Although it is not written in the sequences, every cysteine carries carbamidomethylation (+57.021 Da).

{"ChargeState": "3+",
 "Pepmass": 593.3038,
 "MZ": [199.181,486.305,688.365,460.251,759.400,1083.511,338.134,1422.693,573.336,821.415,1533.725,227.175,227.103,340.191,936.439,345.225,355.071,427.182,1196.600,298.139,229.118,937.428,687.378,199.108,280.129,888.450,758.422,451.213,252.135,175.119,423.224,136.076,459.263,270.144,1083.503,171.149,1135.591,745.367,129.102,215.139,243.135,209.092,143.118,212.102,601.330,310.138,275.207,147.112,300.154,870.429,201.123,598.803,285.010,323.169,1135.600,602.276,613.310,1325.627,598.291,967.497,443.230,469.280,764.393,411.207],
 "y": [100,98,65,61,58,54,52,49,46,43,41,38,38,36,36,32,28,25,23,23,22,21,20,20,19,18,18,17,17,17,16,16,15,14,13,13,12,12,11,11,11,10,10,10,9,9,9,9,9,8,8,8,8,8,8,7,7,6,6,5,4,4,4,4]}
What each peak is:
y1 +K 147.112
y2 +K 275.207
y4 +PN 486.305
y5 +D 601.330
y6 +Y 764.393
y7 +G 821.415
y7(2+) 411.207
y8 +D 936.439
y9 +F 1083.511
y10 +L 1196.600
y10(2+) 598.803
y11 +E 1325.627
y12 +P 1422.693
b2 +LI 227.175
y1-H2O 129.102
y4-NH3 469.280
y13-H2O 1533.725
a2 199.181
immonium Y 136.076
Assignment: LIEPELFDGYDPNKK
Confidence in the match: secure
Chemical formula: C82H124N18O26 | Calculated mass: 1776.8934 Da | Share of listed intensity explained: 39% | Cleavages seen: 12 of 14 | Protein match: Fatty acid synthase subunit alpha (SMACR_00841, A0A8S8ZM27) | Position in protein: 630-644 | Protein's organism: Sordaria macrospora | Residues the ladder does not order: P12-N13

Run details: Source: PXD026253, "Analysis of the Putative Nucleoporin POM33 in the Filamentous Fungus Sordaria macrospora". The sample material stems from Sordaria macrospora. The study asks which proteins interact with the putative nucleoporin POM33 in Sordaria macrospora, and whether it anchors the STRIPAK complex. TagRFP-T pulldowns from a POM33-TagRFP-T complemented deletion strain were compared with a free TagRFP-T control strain, with three biological replicates in two independent experiments, followed by label-free quantification. Sample details: material: mycelium; medium: biomalt maize medium (BMM), liquid; time: 3 days growth; extract: anti-TagRFP-T pulldown, in-gel tryptic digest. Enzymatic digestion was performed using trypsin. Analysis was carried out on Q Exactive HF. The peak lists were processed by MaxQuant, which moves fragments of known charge to their 1+ m/z.